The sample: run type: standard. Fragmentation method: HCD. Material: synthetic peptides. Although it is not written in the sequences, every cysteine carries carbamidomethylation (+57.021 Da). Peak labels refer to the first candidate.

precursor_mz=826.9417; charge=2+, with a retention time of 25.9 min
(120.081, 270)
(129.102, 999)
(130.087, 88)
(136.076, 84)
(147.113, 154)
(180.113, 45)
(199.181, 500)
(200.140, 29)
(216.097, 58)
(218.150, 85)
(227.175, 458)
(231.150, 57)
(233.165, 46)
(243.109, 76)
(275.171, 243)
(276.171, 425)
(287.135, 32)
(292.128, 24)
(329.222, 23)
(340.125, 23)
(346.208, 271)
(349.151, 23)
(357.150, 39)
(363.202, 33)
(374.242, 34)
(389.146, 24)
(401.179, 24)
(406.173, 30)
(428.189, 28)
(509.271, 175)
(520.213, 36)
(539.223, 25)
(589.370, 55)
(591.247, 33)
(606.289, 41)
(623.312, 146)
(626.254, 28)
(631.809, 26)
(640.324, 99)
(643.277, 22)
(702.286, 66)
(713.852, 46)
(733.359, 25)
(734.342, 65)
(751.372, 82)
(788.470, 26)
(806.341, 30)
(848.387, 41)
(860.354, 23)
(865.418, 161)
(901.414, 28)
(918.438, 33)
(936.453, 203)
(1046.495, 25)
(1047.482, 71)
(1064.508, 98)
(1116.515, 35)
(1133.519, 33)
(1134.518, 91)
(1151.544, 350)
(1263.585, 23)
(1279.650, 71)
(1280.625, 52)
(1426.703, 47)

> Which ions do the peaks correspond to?
147.113: y1
218.150: y2
275.171: y3
346.208: y4
509.271: y5
623.312: y6
751.372: y7
865.418: y8
936.453: y9
1064.508: y10
1151.544: y11
1279.650: y12
640.324: y12^2
1426.703: y13
713.852: y13^2
227.175: b2
374.242: b3
589.370: b5
788.470: b7
129.102: y1-H2O
130.087: y1-NH3
200.140: y2-H2O
606.289: y6-NH3
734.342: y7-NH3
848.387: y8-NH3
1047.482: y10-NH3
1133.519: y11-H2O
1134.518: y11-NH3
631.809: y12-NH3^2
199.181: a2
216.097: int. SQ
243.109: int. NQ
276.171: int. FK
287.135: int. SQA
292.128: int. YAG
349.151: int. NYA
357.150: int. NQN
363.202: int. FKS
401.179: int. SQAN
406.173: int. QNY
428.189: int. ANQN
520.213: int. NQNY
120.081: imm. F
136.076: imm. Y

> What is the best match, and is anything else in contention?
{"LLFKSQANQNYAGAK": "high"}

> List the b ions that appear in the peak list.
b2, b3, b5 and b7.

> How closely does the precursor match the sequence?
The calculated m/z equals 826.9414; accordingly, the error equals +0.4 ppm.

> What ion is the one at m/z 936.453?
At m/z 936.453: y9, corresponding to the last 9 residues (ANQNYAGAK), charge 1+.